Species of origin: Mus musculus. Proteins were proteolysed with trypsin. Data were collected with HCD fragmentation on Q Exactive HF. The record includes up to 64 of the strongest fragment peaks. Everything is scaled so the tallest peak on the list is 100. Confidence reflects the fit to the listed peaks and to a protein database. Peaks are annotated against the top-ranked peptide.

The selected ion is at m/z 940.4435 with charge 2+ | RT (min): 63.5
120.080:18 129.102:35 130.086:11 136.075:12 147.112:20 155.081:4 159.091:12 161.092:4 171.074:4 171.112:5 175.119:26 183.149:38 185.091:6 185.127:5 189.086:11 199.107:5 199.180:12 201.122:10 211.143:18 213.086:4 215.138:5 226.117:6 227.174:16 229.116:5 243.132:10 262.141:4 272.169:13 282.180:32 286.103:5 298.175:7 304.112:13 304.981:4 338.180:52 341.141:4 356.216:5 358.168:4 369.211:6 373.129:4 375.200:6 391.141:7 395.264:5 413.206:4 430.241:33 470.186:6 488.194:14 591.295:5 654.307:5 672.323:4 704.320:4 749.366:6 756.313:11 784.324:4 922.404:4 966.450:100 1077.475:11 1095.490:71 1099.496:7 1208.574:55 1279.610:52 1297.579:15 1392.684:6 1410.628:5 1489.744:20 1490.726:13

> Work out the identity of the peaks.
y1 (175.119); y2 (338.180); y6 (756.313); y8 (966.450); y9 (1095.490); y10 (1208.574); y11 (1279.610); y12 (1392.684); y13 (1489.744); b2 (189.086); b3 (304.112); b4 (391.141); b5 (488.194); b7 (672.323); y9-H2O (1077.475); b2-H2O (171.074); b3-H2O (286.103); b4-H2O (373.129); b5-H2O (470.186); b7-H2O (654.307); a2 (161.092); internal PI-CO (183.149); internal SP (185.091); internal IA (185.127); internal LS (201.122); internal PI (211.143); internal IE-CO (215.138); internal IE (243.132); internal PIA (282.180); internal SPI (298.175); internal SPIA (369.211); internal PIAI (395.264); immonium Y (136.075)

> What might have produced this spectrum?
STDSPIAIEPLSESDYR
Assignment confidence: 99%